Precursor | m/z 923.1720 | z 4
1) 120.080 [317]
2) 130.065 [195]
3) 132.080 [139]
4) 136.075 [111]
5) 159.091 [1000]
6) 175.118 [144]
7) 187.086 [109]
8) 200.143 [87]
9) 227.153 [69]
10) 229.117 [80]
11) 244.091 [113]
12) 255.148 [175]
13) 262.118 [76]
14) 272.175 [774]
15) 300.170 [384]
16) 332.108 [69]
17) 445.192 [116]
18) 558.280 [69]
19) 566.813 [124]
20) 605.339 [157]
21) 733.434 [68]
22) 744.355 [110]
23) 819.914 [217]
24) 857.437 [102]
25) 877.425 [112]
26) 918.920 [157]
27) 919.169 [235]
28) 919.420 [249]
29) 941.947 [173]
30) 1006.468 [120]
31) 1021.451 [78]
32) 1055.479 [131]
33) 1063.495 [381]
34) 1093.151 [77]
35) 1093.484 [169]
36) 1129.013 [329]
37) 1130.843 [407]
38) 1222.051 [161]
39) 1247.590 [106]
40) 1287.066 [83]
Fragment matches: 175.118 is y1 | 605.339 is y5 | 733.434 is y6 | 566.813 is y9^2 | 819.914 is y13^2 | 877.425 is y14^2 | 941.947 is y15^2 | 1006.468 is y16^2 | 1063.495 is y17^2 | 1129.013 is y18^2 | 1222.051 is y19^2 | 1093.151 is y26^3 | 1130.843 is y27^3 | 300.170 is b2 | 744.355 is b6 | 857.437 is b7 | 1247.590 is b10 | 272.175 is a2 | 918.920 is prec-NH3^4 | 229.117 is internal LD | 244.091 is internal NE | 262.118 is internal FN | 332.108 is internal DTD | 445.192 is internal LDTD | 120.080 is F immonium | 136.075 is Y immonium | 159.091 is W immonium | 919.169 is prec-NH3^4 iso1 | 919.420 is prec-NH3^4 iso2 | 1093.484 is y26^3 iso1
Proposed peptides:
#1 WILDTDIFNEWMNEEDYEVDENRKPVSFR	confident, 99%
Mods: none; Formula: C165H237N41O54S; Error: -5.2 ppm; Share of listed intensity explained: 85%; Bond coverage: 15 of 28; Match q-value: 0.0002; Protein match: SWI/SNF complex subunit SMARCC1 (SMARCC1, Q92922); Taxon: Homo sapiens; Observed mass: 3688.659 Da; Order not fixed by the main ion series: W1-I2, D4-D6, F8-E10, Y17-D20, E21-R23, P25-F28

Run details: The sample analysed here came from Homo sapiens. Sample details: strain: Expi293F; material: purified recombinant PBAF complex bound to acetylated nucleosome; treatment: DSS cross-linking with ADP-BeF3. The protease used was trypsin. The instrument in this experiment was Q Exactive; ions were fragmented by HCD.